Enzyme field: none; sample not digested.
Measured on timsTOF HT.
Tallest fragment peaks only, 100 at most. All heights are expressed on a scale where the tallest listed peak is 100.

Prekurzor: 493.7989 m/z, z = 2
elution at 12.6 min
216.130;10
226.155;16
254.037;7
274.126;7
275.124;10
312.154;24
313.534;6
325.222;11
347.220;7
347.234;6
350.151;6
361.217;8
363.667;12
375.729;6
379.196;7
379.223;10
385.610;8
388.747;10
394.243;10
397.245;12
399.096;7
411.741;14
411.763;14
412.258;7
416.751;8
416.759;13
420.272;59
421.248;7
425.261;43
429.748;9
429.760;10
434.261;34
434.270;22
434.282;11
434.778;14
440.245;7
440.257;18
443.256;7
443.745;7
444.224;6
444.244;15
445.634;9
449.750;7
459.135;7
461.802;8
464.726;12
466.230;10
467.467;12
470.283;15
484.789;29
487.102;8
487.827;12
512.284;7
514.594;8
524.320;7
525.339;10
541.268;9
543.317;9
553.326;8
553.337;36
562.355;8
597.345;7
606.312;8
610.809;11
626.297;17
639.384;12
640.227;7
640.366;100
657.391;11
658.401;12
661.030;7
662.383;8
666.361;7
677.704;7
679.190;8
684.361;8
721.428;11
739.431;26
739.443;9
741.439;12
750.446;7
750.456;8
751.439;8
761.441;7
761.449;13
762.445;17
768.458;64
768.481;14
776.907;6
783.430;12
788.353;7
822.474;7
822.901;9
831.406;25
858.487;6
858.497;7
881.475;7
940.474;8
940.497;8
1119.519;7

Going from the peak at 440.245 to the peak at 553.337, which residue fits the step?
Gap 113.092: leucine or isoleucine (L/I), residue mass 113.084.

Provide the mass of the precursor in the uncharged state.
985.583 Da; that is (m/z − 1.00728) times 2.

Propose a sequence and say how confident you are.
KPVDLSKVT (99%)

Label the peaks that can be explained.
640.366  b6
768.458  b7
425.261  b8-H2O^2
553.337  b5
434.261  y4
484.789  precursor-H2O^2
312.154  internal PVD
434.270  b8^2
226.155  b2
444.244  internal DLSK
325.222  b3
525.339  a5
429.748  y8^2
751.439  b7-NH3
662.383  y6
750.446  b7-H2O
858.497  y8
412.258  a4
761.441  y7
440.245  b4
375.729  b7-H2O^2
347.234  y3

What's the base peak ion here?
m/z 640.366, ion b6, the first 6 residues (KPVDLS), charge 1+.

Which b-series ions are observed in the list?
b2, b3, b4, b5, b6, b7 and b8.